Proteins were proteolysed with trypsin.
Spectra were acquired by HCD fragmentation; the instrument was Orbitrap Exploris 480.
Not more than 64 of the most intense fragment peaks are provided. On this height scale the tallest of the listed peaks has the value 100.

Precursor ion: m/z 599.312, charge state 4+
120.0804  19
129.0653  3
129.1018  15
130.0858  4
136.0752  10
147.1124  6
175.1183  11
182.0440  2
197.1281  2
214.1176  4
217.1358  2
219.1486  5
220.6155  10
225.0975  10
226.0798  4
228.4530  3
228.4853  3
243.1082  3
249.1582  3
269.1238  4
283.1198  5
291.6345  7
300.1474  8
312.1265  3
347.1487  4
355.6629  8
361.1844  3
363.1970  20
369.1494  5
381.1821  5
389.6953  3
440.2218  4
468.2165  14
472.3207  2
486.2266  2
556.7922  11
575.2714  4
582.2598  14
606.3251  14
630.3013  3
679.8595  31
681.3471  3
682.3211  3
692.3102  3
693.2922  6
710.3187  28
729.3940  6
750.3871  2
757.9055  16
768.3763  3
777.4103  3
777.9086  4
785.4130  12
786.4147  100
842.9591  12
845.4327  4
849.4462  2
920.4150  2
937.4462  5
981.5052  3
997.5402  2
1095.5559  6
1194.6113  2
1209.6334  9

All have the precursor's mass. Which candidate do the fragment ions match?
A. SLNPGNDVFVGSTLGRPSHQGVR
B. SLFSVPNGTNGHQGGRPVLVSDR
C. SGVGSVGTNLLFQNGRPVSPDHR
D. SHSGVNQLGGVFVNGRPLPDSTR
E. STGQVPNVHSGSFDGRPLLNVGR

Which one? D, SHSGVNQLGGVFVNGRPLPDSTR. Matching the b and y ions to the spectrum gives 1 for A, 1 for B, 1 for C, 20 for D and 2 for E.

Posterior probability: 0.99
Labelled peaks:
  175.1183 y1
  363.1970 y3
  575.2714 y5
  785.4130 y7
  556.7922 y10^2
  606.3251 y11^2
  679.8595 y12^2
  729.3940 y13^2
  757.9055 y14^2
  786.4147 y15^2
  842.9591 y16^2
  225.0975 b2
  312.1265 b3
  369.1494 b4
  468.2165 b5
  582.2598 b6
  291.6345 b6^2
  710.3187 b7
  355.6629 b7^2
  937.4462 b10
  981.5052 y9-NH3
  1095.5559 y10-NH3
  1194.6113 y11-NH3
  777.4103 y15-H2O^2
  777.9086 y15-NH3^2
  283.1198 b6-NH3^2
  692.3102 b7-H2O
  693.2922 b7-NH3
  347.1487 b7-NH3^2
  920.4150 b10-NH3
  440.2218 a5
  682.3211 a7
  214.1176 int(VN)
  243.1082 int(NQ)
  361.1844 int(FVN)
  120.0804 imm. F